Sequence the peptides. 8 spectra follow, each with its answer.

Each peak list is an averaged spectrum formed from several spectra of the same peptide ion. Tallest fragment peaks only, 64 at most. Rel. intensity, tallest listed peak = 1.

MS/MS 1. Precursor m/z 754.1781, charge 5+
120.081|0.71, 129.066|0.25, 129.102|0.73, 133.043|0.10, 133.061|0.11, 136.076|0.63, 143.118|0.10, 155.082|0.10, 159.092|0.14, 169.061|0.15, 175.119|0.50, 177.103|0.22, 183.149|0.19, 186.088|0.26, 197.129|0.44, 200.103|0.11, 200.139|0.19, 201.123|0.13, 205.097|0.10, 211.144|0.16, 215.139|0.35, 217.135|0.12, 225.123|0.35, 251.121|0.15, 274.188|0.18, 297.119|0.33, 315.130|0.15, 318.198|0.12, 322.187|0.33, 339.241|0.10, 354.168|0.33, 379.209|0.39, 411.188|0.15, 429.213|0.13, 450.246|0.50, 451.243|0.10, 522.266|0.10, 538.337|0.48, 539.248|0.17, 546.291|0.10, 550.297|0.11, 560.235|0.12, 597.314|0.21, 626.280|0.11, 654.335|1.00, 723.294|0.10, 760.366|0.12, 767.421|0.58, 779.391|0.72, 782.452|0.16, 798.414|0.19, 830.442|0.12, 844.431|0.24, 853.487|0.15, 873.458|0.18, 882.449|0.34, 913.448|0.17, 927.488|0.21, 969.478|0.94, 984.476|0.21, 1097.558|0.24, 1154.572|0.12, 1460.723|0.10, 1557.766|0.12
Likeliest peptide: E[-18.0106]IHFRPELFKYNDAGVDTKQLEGQSDLGFAGFR (prob. 90%)
Fragment annotation:
120.081|0.71 <imm F>, 129.066|0.25 <internal AG>, 129.102|0.73 <?>, 133.043|0.10 <?>, 133.061|0.11 <?>, 136.076|0.63 <imm Y>, 143.118|0.10 <?>, 155.082|0.10 <?>, 159.092|0.14 <?>, 169.061|0.15 <?>, 175.119|0.50 <y(1)>, 177.103|0.22 <internal GF-CO>, 183.149|0.19 <?>, 186.088|0.26 <internal GQ>, 197.129|0.44 <a(2)>, 200.103|0.11 <?>, 200.139|0.19 <?>, 201.123|0.13 <?>, 205.097|0.10 <internal GF>, 211.144|0.16 <?>, 215.139|0.35 <?>, 217.135|0.12 <?>, 225.123|0.35 <b(2)>, 251.121|0.15 <?>, 274.188|0.18 <?>, 297.119|0.33 <internal EGQ-H2O>, 315.130|0.15 <internal EGQ>, 318.198|0.12 <?>, 322.187|0.33 <y(2)>, 339.241|0.10 <?>, 354.168|0.33 <?>, 379.209|0.39 <y(3)>, 411.188|0.15 <?>, 429.213|0.13 <?>, 450.246|0.50 <y(4)>, 451.243|0.10 <y(4) isotope>, 522.266|0.10 <?>, 538.337|0.48 <?>, 539.248|0.17 <?>, 546.291|0.10 <?>, 550.297|0.11 <?>, 560.235|0.12 <?>, 597.314|0.21 <y(5)>, 626.280|0.11 <?>, 654.335|1.00 <y(6)>, 723.294|0.10 <?>, 760.366|0.12 <?>, 767.421|0.58 <y(7)>, 779.391|0.72 <?>, 782.452|0.16 <?>, 798.414|0.19 <?>, 830.442|0.12 <?>, 844.431|0.24 <?>, 853.487|0.15 <?>, 873.458|0.18 <?>, 882.449|0.34 <y(8)>, 913.448|0.17 <?>, 927.488|0.21 <?>, 969.478|0.94 <y(9)>, 984.476|0.21 <?>, 1097.558|0.24 <?>, 1154.572|0.12 <?>, 1460.723|0.10 <?>, 1557.766|0.12 <?>

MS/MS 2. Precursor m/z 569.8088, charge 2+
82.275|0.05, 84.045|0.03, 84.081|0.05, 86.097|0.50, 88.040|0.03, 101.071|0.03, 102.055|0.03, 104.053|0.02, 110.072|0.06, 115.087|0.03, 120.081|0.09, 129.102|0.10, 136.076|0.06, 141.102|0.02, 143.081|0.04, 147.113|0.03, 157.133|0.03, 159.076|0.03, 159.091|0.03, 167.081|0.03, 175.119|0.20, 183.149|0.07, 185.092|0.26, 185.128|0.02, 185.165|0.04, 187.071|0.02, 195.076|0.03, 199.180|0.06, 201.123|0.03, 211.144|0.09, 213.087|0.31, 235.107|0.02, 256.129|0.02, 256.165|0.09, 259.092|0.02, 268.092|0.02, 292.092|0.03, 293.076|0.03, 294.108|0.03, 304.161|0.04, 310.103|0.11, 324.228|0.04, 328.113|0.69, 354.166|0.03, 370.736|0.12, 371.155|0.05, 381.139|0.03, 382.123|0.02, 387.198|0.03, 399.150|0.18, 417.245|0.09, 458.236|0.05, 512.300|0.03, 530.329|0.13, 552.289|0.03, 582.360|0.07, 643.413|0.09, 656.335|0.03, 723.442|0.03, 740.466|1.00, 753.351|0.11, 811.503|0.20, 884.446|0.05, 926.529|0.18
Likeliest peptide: DPDAPIILER (prob. 99%)
Fragment annotation:
82.275|0.05 <?>, 84.045|0.03 <imm E-H2O>, 84.081|0.05 <?>, 86.097|0.50 <imm L/I>, 88.040|0.03 <a(1)>, 101.071|0.03 <?>, 102.055|0.03 <imm E>, 104.053|0.02 <?>, 110.072|0.06 <?>, 115.087|0.03 <?>, 120.081|0.09 <?>, 129.102|0.10 <?>, 136.076|0.06 <?>, 141.102|0.02 <?>, 143.081|0.04 <?>, 147.113|0.03 <?>, 157.133|0.03 <?>, 159.076|0.03 <internal DA-CO>, 159.091|0.03 <?>, 167.081|0.03 <?>, 175.119|0.20 <y(1)>, 183.149|0.07 <internal PI-CO>, 185.092|0.26 <a(2)>, 185.128|0.02 <?>, 185.165|0.04 <?>, 187.071|0.02 <internal DA>, 195.076|0.03 <b(2)-H2O>, 199.180|0.06 <?>, 201.123|0.03 <?>, 211.144|0.09 <internal PI>, 213.087|0.31 <b(2)>, 235.107|0.02 <?>, 256.129|0.02 <?>, 256.165|0.09 <?>, 259.092|0.02 <?>, 268.092|0.02 <?>, 292.092|0.03 <?>, 293.076|0.03 <?>, 294.108|0.03 <?>, 304.161|0.04 <y(2)>, 310.103|0.11 <b(3)-H2O>, 324.228|0.04 <internal PII>, 328.113|0.69 <b(3)>, 354.166|0.03 <?>, 370.736|0.12 <y(6)++>, 371.155|0.05 <a(4)>, 381.139|0.03 <b(4)-H2O>, 382.123|0.02 <?>, 387.198|0.03 <?>, 399.150|0.18 <b(4)>, 417.245|0.09 <y(3)>, 458.236|0.05 <?>, 512.300|0.03 <y(9)++>, 530.329|0.13 <y(4)>, 552.289|0.03 <?>, 582.360|0.07 <?>, 643.413|0.09 <y(5)>, 656.335|0.03 <?>, 723.442|0.03 <y(6)-NH3>, 740.466|1.00 <y(6)>, 753.351|0.11 <?>, 811.503|0.20 <y(7)>, 884.446|0.05 <?>, 926.529|0.18 <y(8)>

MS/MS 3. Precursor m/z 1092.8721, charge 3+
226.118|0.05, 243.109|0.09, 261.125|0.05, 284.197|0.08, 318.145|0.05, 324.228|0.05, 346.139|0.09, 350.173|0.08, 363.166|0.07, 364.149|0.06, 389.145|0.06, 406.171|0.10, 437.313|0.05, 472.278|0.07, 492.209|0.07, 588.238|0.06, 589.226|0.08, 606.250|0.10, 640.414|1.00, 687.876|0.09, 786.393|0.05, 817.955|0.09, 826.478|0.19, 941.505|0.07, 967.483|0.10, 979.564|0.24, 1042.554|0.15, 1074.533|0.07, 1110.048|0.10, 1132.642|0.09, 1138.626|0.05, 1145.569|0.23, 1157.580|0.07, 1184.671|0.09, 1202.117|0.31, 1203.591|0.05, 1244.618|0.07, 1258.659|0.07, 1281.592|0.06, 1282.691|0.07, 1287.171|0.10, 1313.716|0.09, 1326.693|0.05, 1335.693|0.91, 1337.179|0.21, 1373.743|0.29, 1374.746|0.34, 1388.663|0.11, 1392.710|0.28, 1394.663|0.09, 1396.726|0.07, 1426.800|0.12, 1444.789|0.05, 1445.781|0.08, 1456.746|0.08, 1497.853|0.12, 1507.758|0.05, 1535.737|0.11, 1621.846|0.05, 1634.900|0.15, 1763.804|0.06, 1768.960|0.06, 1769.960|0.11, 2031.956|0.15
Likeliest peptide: EAYQN[+0.9840]PGILAAVDREIFGSSDTDADPVAVVR (prob. 98%)
Fragment annotation:
226.118|0.05 <?>, 243.109|0.09 <?>, 261.125|0.05 <?>, 284.197|0.08 <internal GIL>, 318.145|0.05 <?>, 324.228|0.05 <?>, 346.139|0.09 <b(3)-H2O>, 350.173|0.08 <?>, 363.166|0.07 <internal AYQ>, 364.149|0.06 <b(3)>, 389.145|0.06 <?>, 406.171|0.10 <?>, 437.313|0.05 <?>, 472.278|0.07 <?>, 492.209|0.07 <b(4)>, 588.238|0.06 <?>, 589.226|0.08 <b(5)-H2O>, 606.250|0.10 <?>, 640.414|1.00 <y(6)>, 687.876|0.09 <?>, 786.393|0.05 <?>, 817.955|0.09 <?>, 826.478|0.19 <y(8)>, 941.505|0.07 <y(9)>, 967.483|0.10 <y(18)++>, 979.564|0.24 <?>, 1042.554|0.15 <y(10)>, 1074.533|0.07 <y(20)++>, 1110.048|0.10 <y(21)++>, 1132.642|0.09 <?>, 1138.626|0.05 <?>, 1145.569|0.23 <y(22)++>, 1157.580|0.07 <y(11)>, 1184.671|0.09 <?>, 1202.117|0.31 <y(23)++>, 1203.591|0.05 <?>, 1244.618|0.07 <y(12)>, 1258.659|0.07 <y(24)++>, 1281.592|0.06 <?>, 1282.691|0.07 <?>, 1287.171|0.10 <y(25)++>, 1313.716|0.09 <?>, 1326.693|0.05 <y(26)-H2O++>, 1335.693|0.91 <y(26)++>, 1337.179|0.21 <?>, 1373.743|0.29 <?>, 1374.746|0.34 <?>, 1388.663|0.11 <y(14)>, 1392.710|0.28 <?>, 1394.663|0.09 <?>, 1396.726|0.07 <?>, 1426.800|0.12 <?>, 1444.789|0.05 <?>, 1445.781|0.08 <?>, 1456.746|0.08 <?>, 1497.853|0.12 <?>, 1507.758|0.05 <?>, 1535.737|0.11 <y(15)>, 1621.846|0.05 <?>, 1634.900|0.15 <?>, 1763.804|0.06 <?>, 1768.960|0.06 <?>, 1769.960|0.11 <?>, 2031.956|0.15 <y(19)-NH3>

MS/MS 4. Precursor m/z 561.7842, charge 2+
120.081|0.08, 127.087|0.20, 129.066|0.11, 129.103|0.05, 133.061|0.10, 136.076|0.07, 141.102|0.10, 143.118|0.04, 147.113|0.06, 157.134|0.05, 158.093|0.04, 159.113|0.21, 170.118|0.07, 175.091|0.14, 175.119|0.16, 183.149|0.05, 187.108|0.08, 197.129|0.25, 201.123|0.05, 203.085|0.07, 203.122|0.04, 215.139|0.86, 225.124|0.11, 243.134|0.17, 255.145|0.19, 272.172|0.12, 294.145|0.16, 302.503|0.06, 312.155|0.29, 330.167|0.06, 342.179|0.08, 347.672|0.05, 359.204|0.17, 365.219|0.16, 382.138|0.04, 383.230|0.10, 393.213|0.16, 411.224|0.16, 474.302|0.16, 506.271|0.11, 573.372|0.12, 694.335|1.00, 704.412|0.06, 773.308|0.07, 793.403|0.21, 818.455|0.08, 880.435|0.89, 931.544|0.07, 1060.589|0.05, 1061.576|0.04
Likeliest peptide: EISVMGFSPR (prob. 99%)
Fragment annotation:
120.081|0.08 <imm F>, 127.087|0.20 <?>, 129.066|0.11 <?>, 129.103|0.05 <?>, 133.061|0.10 <?>, 136.076|0.07 <?>, 141.102|0.10 <?>, 143.118|0.04 <?>, 147.113|0.06 <?>, 157.134|0.05 <?>, 158.093|0.04 <y(1)-NH3>, 159.113|0.21 <internal SV-CO>, 170.118|0.07 <?>, 175.091|0.14 <?>, 175.119|0.16 <y(1)>, 183.149|0.05 <?>, 187.108|0.08 <internal SV>, 197.129|0.25 <?>, 201.123|0.05 <internal IS>, 203.085|0.07 <?>, 203.122|0.04 <?>, 215.139|0.86 <a(2)>, 225.124|0.11 <b(2)-H2O>, 243.134|0.17 <b(2)>, 255.145|0.19 <y(2)-NH3>, 272.172|0.12 <y(2)>, 294.145|0.16 <?>, 302.503|0.06 <?>, 312.155|0.29 <b(3)-H2O>, 330.167|0.06 <b(3)>, 342.179|0.08 <y(3)-NH3>, 347.672|0.05 <y(6)++>, 359.204|0.17 <y(3)>, 365.219|0.16 <?>, 382.138|0.04 <?>, 383.230|0.10 <?>, 393.213|0.16 <?>, 411.224|0.16 <b(4)-H2O>, 474.302|0.16 <?>, 506.271|0.11 <y(4)>, 573.372|0.12 <?>, 694.335|1.00 <y(6)>, 704.412|0.06 <?>, 773.308|0.07 <?>, 793.403|0.21 <y(7)>, 818.455|0.08 <?>, 880.435|0.89 <y(8)>, 931.544|0.07 <?>, 1060.589|0.05 <?>, 1061.576|0.04 <?>

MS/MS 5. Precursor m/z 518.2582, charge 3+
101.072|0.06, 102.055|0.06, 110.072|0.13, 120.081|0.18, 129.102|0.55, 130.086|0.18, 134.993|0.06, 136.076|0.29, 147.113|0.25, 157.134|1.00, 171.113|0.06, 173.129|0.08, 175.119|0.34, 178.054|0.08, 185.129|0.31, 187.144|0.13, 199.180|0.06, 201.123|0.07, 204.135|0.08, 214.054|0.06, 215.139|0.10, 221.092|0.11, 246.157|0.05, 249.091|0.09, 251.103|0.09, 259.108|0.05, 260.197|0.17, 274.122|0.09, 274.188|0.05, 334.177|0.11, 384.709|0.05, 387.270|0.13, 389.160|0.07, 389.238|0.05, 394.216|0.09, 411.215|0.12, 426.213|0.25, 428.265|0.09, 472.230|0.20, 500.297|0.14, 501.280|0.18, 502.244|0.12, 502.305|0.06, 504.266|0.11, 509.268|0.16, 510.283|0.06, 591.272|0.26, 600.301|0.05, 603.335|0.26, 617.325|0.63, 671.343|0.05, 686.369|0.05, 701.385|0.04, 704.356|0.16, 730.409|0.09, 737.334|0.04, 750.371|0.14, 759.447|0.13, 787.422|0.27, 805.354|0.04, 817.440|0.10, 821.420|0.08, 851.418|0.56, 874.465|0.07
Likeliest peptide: DYKGQGSSLN[+0.9840]DLVR (prob. 99%)
Fragment annotation:
101.072|0.06 <imm Q>, 102.055|0.06 <?>, 110.072|0.13 <?>, 120.081|0.18 <?>, 129.102|0.55 <?>, 130.086|0.18 <?>, 134.993|0.06 <?>, 136.076|0.29 <imm Y>, 147.113|0.25 <?>, 157.134|1.00 <?>, 171.113|0.06 <?>, 173.129|0.08 <?>, 175.119|0.34 <y(1)>, 178.054|0.08 <?>, 185.129|0.31 <?>, 187.144|0.13 <?>, 199.180|0.06 <?>, 201.123|0.07 <?>, 204.135|0.08 <?>, 214.054|0.06 <?>, 215.139|0.10 <?>, 221.092|0.11 <?>, 246.157|0.05 <?>, 249.091|0.09 <?>, 251.103|0.09 <a(2)>, 259.108|0.05 <?>, 260.197|0.17 <?>, 274.122|0.09 <?>, 274.188|0.05 <y(2)>, 334.177|0.11 <?>, 384.709|0.05 <?>, 387.270|0.13 <y(3)>, 389.160|0.07 <?>, 389.238|0.05 <?>, 394.216|0.09 <?>, 411.215|0.12 <?>, 426.213|0.25 <?>, 428.265|0.09 <?>, 472.230|0.20 <?>, 500.297|0.14 <?>, 501.280|0.18 <?>, 502.244|0.12 <?>, 502.305|0.06 <y(4)>, 504.266|0.11 <?>, 509.268|0.16 <?>, 510.283|0.06 <?>, 591.272|0.26 <?>, 600.301|0.05 <y(5)-NH3>, 603.335|0.26 <?>, 617.325|0.63 <y(5)>, 671.343|0.05 <?>, 686.369|0.05 <?>, 701.385|0.04 <?>, 704.356|0.16 <?>, 730.409|0.09 <y(6)>, 737.334|0.04 <?>, 750.371|0.14 <?>, 759.447|0.13 <?>, 787.422|0.27 <?>, 805.354|0.04 <b(8)-H2O>, 817.440|0.10 <y(7)>, 821.420|0.08 <?>, 851.418|0.56 <?>, 874.465|0.07 <?>

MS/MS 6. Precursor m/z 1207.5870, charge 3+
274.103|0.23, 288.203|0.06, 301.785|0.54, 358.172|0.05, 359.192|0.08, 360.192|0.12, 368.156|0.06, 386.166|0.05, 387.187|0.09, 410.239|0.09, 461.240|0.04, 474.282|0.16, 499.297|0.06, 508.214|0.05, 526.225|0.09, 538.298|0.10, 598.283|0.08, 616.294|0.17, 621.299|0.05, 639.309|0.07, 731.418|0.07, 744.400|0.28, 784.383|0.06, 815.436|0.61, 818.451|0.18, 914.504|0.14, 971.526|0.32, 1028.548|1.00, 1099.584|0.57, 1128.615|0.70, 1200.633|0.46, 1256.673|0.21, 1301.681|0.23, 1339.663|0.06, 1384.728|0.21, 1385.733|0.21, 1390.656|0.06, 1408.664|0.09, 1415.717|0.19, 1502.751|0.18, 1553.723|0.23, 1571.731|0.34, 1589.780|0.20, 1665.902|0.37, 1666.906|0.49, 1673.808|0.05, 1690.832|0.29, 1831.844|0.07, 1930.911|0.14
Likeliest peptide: EGAQGTLLDIDHGTYPYVTSSNTTAGGVATGSGLGPR (prob. 90%)
Fragment annotation:
274.103|0.23 <?>, 288.203|0.06 <?>, 301.785|0.54 <?>, 358.172|0.05 <a(4)>, 359.192|0.08 <?>, 360.192|0.12 <internal PYV>, 368.156|0.06 <b(4)-H2O>, 386.166|0.05 <b(4)>, 387.187|0.09 <?>, 410.239|0.09 <?>, 461.240|0.04 <internal PYVT>, 474.282|0.16 <?>, 499.297|0.06 <y(5)>, 508.214|0.05 <?>, 526.225|0.09 <b(6)-H2O>, 538.298|0.10 <?>, 598.283|0.08 <?>, 616.294|0.17 <?>, 621.299|0.05 <?>, 639.309|0.07 <b(7)-H2O>, 731.418|0.07 <?>, 744.400|0.28 <y(8)>, 784.383|0.06 <?>, 815.436|0.61 <y(9)>, 818.451|0.18 <?>, 914.504|0.14 <y(10)>, 971.526|0.32 <y(11)>, 1028.548|1.00 <y(12)>, 1099.584|0.57 <y(13)>, 1128.615|0.70 <?>, 1200.633|0.46 <y(14)>, 1256.673|0.21 <?>, 1301.681|0.23 <y(15)>, 1339.663|0.06 <?>, 1384.728|0.21 <?>, 1385.733|0.21 <?>, 1390.656|0.06 <b(14)-H2O>, 1408.664|0.09 <b(14)>, 1415.717|0.19 <y(16)>, 1502.751|0.18 <y(17)>, 1553.723|0.23 <b(15)-H2O>, 1571.731|0.34 <b(15)>, 1589.780|0.20 <y(18)>, 1665.902|0.37 <?>, 1666.906|0.49 <?>, 1673.808|0.05 <y(19)-NH3>, 1690.832|0.29 <y(19)>, 1831.844|0.07 <b(17)>, 1930.911|0.14 <b(18)>

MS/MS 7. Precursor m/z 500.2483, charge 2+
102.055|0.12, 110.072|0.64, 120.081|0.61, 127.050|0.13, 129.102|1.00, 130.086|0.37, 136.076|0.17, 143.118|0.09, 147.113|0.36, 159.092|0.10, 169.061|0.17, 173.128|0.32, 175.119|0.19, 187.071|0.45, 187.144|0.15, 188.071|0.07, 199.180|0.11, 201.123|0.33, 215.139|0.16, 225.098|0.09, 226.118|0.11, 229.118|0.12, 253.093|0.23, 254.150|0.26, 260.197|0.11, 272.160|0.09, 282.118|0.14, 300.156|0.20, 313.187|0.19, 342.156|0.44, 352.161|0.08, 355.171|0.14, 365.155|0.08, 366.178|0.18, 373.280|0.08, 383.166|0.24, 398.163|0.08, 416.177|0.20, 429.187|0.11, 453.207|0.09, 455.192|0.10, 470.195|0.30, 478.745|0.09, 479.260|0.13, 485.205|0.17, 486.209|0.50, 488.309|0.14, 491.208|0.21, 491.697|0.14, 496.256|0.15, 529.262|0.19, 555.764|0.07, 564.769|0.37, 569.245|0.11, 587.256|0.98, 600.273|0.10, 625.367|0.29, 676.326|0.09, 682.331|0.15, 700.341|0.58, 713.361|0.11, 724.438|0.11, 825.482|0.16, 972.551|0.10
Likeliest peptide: EGILTGSHW (prob. 99%)
Fragment annotation:
102.055|0.12 <a(1)>, 110.072|0.64 <imm H>, 120.081|0.61 <?>, 127.050|0.13 <?>, 129.102|1.00 <?>, 130.086|0.37 <?>, 136.076|0.17 <?>, 143.118|0.09 <?>, 147.113|0.36 <?>, 159.092|0.10 <imm W>, 169.061|0.17 <b(2)-H2O>, 173.128|0.32 <?>, 175.119|0.19 <?>, 187.071|0.45 <b(2)>, 187.144|0.15 <?>, 188.071|0.07 <b(2) isotope>, 199.180|0.11 <?>, 201.123|0.33 <?>, 215.139|0.16 <?>, 225.098|0.09 <?>, 226.118|0.11 <?>, 229.118|0.12 <?>, 253.093|0.23 <?>, 254.150|0.26 <?>, 260.197|0.11 <?>, 272.160|0.09 <a(3)>, 282.118|0.14 <internal GSH>, 300.156|0.20 <b(3)>, 313.187|0.19 <?>, 342.156|0.44 <y(2)>, 352.161|0.08 <?>, 355.171|0.14 <?>, 365.155|0.08 <?>, 366.178|0.18 <?>, 373.280|0.08 <?>, 383.166|0.24 <internal TGSH>, 398.163|0.08 <?>, 416.177|0.20 <?>, 429.187|0.11 <y(3)>, 453.207|0.09 <?>, 455.192|0.10 <?>, 470.195|0.30 <?>, 478.745|0.09 <?>, 479.260|0.13 <?>, 485.205|0.17 <?>, 486.209|0.50 <y(4)>, 488.309|0.14 <?>, 491.208|0.21 <?>, 491.697|0.14 <?>, 496.256|0.15 <?>, 529.262|0.19 <?>, 555.764|0.07 <?>, 564.769|0.37 <?>, 569.245|0.11 <y(5)-H2O>, 587.256|0.98 <y(5)>, 600.273|0.10 <?>, 625.367|0.29 <?>, 676.326|0.09 <?>, 682.331|0.15 <y(6)-H2O>, 700.341|0.58 <y(6)>, 713.361|0.11 <?>, 724.438|0.11 <?>, 825.482|0.16 <?>, 972.551|0.10 <?>

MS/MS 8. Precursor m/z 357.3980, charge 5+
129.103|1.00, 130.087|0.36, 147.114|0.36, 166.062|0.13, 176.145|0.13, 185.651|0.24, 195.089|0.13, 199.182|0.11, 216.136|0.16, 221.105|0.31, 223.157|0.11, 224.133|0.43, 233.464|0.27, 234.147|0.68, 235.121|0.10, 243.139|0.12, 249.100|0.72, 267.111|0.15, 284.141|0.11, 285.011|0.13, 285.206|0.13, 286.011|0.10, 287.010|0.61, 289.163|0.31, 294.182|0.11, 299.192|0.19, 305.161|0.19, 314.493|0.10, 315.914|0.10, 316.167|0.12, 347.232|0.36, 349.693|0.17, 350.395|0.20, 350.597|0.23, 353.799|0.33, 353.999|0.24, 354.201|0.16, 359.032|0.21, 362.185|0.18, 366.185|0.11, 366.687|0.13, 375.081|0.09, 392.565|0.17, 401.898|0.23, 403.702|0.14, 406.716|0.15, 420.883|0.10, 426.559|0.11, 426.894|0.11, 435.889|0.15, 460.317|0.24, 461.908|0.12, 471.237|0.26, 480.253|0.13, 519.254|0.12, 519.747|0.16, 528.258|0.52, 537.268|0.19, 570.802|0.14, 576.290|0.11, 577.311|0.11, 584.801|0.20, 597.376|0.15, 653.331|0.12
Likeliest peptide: EHLKAHGGENIHIISK (prob. 99%)
Fragment annotation:
129.103|1.00 <y(1)-H2O>, 130.087|0.36 <y(1)-NH3>, 147.114|0.36 <y(1)>, 166.062|0.13 <?>, 176.145|0.13 <?>, 185.651|0.24 <?>, 195.089|0.13 <internal HG>, 199.182|0.11 <?>, 216.136|0.16 <y(2)-H2O>, 221.105|0.31 <?>, 223.157|0.11 <?>, 224.133|0.43 <?>, 233.464|0.27 <?>, 234.147|0.68 <y(2)>, 235.121|0.10 <?>, 243.139|0.12 <?>, 249.100|0.72 <b(2)-H2O>, 267.111|0.15 <b(2)>, 284.141|0.11 <?>, 285.011|0.13 <?>, 285.206|0.13 <?>, 286.011|0.10 <?>, 287.010|0.61 <?>, 289.163|0.31 <?>, 294.182|0.11 <?>, 299.192|0.19 <y(5)++>, 305.161|0.19 <?>, 314.493|0.10 <?>, 315.914|0.10 <?>, 316.167|0.12 <?>, 347.232|0.36 <y(3)>, 349.693|0.17 <b(6)-H2O++>, 350.395|0.20 <?>, 350.597|0.23 <?>, 353.799|0.33 <parent-H2O^5>, 353.999|0.24 <parent-NH3^5>, 354.201|0.16 <parent-NH3^5 isotope>, 359.032|0.21 <?>, 362.185|0.18 <b(3)-H2O>, 366.185|0.11 <?>, 366.687|0.13 <?>, 375.081|0.09 <?>, 392.565|0.17 <?>, 401.898|0.23 <?>, 403.702|0.14 <?>, 406.716|0.15 <b(8)-H2O++>, 420.883|0.10 <?>, 426.559|0.11 <?>, 426.894|0.11 <?>, 435.889|0.15 <?>, 460.317|0.24 <y(4)>, 461.908|0.12 <?>, 471.237|0.26 <b(9)-H2O++>, 480.253|0.13 <?>, 519.254|0.12 <?>, 519.747|0.16 <?>, 528.258|0.52 <b(10)-H2O++>, 537.268|0.19 <b(10)++>, 570.802|0.14 <?>, 576.290|0.11 <?>, 577.311|0.11 <?>, 584.801|0.20 <b(11)-H2O++>, 597.376|0.15 <y(5)>, 653.331|0.12 <b(12)-H2O++>

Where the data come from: Organism: Escherichia coli. The data were collected using HCD fragmentation.